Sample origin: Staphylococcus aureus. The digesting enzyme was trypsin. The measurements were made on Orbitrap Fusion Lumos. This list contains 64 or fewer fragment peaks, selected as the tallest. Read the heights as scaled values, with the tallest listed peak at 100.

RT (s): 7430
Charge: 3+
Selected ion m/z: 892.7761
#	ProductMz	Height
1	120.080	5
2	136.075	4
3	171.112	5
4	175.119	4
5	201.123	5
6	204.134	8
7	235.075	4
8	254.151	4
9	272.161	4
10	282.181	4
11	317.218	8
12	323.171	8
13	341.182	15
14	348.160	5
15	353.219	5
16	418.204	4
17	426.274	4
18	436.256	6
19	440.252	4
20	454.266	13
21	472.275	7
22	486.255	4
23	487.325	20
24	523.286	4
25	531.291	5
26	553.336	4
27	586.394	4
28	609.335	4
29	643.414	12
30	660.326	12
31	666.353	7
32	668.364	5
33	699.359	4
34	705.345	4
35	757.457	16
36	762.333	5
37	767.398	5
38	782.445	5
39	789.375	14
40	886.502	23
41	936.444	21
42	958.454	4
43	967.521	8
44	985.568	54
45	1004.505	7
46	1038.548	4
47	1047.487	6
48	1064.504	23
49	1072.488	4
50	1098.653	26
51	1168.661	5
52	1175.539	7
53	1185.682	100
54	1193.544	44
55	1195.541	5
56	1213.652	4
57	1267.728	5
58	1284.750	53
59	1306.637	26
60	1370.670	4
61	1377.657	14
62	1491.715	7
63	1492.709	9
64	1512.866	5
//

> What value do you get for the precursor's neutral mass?
Neutral mass = 3 × (m/z − 1.00728) = 2675.306 Da.

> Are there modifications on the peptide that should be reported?
Yes, it is modified: oxidation on M1.

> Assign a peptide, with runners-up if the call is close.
{"M[Oxidation]SIDELGPVNLNAIEQFEELNER": 0.90}

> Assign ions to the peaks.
{"immonium F": 120.080, "y1": 175.119, "b2": 235.075, "internal GPV": 254.151, "b3": 348.160, "y3": 418.204, "y4": 531.291, "internal PVNLNA": 609.335, "y5": 660.326, "b7": 762.333, "y6": 789.375, "y7": 936.444, "b9": 958.454, "y8-NH3": 1047.487, "y8": 1064.504, "b10": 1072.488, "y9-H2O": 1175.539, "y9": 1193.544, "y10": 1306.637, "b13": 1370.670, "y11": 1377.657, "y12": 1491.715, "y12 iso1": 1492.709}

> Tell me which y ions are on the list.
y1, y3, y4, y5, y6, y7, y8, y9, y10, y11 and y12.

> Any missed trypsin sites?
No missed sites.

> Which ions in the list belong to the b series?
b2, b3, b7, b9, b10 and b13.

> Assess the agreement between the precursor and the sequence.
We calculate m/z 892.7656, so the error is +11.8 ppm.